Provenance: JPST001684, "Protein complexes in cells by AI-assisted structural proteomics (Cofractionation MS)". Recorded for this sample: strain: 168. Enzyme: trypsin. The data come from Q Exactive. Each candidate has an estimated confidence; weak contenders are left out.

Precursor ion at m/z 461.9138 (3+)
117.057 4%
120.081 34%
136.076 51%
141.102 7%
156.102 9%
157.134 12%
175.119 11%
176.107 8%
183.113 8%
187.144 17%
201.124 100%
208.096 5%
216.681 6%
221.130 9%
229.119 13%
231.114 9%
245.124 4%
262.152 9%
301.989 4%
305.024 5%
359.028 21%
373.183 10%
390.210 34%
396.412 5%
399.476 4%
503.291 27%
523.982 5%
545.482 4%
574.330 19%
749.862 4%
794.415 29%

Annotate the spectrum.
175.119 is y1 +R, 262.152 is y2 +S, 390.210 is y3 +Q, 503.291 is y4 +I, 574.330 is y5 +A, 794.415 is y7 +GY, 229.119 is b2 +DI, 245.124 is y2-NH3, 373.183 is y3-NH3, 201.124 is a2, 120.081 is imm F, 136.076 is imm Y

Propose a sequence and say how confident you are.
DIFTIGYAIQSR
Probability correct: 99%
Other contenders: none in contention

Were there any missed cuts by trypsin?
None were missed.

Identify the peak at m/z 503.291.
The signal at m/z 503.291 corresponds to y4, namely the last 4 residues (IQSR), charge 1+.

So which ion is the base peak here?
The peak at m/z 201.124 belongs to a2, i.e. the first 2 residues (DI), charge 1+, minus CO.

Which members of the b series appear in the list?
b2.